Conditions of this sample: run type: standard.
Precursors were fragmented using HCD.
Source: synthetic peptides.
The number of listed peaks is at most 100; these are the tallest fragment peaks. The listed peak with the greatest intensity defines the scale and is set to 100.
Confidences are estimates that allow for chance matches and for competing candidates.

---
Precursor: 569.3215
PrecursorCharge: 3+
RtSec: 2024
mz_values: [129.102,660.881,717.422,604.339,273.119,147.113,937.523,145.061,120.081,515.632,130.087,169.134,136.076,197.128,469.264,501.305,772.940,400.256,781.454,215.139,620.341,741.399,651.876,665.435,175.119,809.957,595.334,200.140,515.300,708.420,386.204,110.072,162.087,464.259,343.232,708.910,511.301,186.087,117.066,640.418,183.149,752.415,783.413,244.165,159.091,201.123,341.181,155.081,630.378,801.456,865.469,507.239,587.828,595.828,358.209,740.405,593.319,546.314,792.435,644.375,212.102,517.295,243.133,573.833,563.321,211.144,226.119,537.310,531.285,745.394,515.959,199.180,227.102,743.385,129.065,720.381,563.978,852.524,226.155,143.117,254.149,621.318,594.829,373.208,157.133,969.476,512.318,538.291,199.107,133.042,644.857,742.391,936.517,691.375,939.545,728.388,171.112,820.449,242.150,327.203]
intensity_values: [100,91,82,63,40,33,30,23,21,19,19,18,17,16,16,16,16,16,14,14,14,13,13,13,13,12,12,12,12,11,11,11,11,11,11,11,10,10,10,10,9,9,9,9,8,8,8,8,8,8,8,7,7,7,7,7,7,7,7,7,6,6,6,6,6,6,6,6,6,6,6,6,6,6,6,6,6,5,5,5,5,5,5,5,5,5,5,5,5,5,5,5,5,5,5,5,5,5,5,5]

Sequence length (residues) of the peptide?
It has 16 residues.

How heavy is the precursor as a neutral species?
That works out to 1704.943 Da: (m/z − 1.00728) × 3.

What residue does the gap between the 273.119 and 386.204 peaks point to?
That is a gap of 113.085, so it matches leucine or isoleucine (L/I) (residue mass 113.084).

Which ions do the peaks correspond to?
147.113 (y1 +K) | 343.232 (y3 +PV) | 400.256 (y4 +G) | 501.305 (y5 +T) | 511.301 (y10^2) | 604.339 (y11^2 +W) | 660.881 (y12^2 +L) | 717.422 (y13^2 +L) | 781.454 (y14^2 +Q) | 809.957 (y15^2 +G) | 145.061 (b2 +SG) | 273.119 (b3 +Q) | 386.204 (b4 +L) | 129.102 (y1-H2O) | 130.087 (y1-NH3) | 242.150 (y5-H2O^2) | 595.334 (y11-H2O^2) | 595.828 (y11-NH3^2) | 651.876 (y12-H2O^2) | 708.420 (y13-H2O^2) | 708.910 (y13-NH3^2) | 772.940 (y14-NH3^2) | 801.456 (y15-NH3^2) | 937.523 (b8-NH3) | 469.264 (b8-NH3^2) | 117.066 (a2) | 358.209 (a4) | 563.321 (precursor-H2O^3) | 143.117 (internal-LG-CO) | 155.081 (internal-GP) | 169.134 (internal-PV-CO) | 171.112 (internal-LG) | 186.087 (internal-GQ) | 197.128 (internal-PV) | 254.149 (internal-GPV) | 110.072 (H immonium) | 159.091 (W immonium)

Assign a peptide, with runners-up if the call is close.
SGQLLWRLGGHTGPVK
P(correct): 99%
Competing matches: none

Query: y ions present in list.
y1, y3, y4, y5, y10, y11, y12, y13, y14 and y15.

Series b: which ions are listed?
b2, b3 and b4.

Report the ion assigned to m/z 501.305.
The peak at m/z 501.305 is y5: the last 5 residues (TGPVK), charge 1+.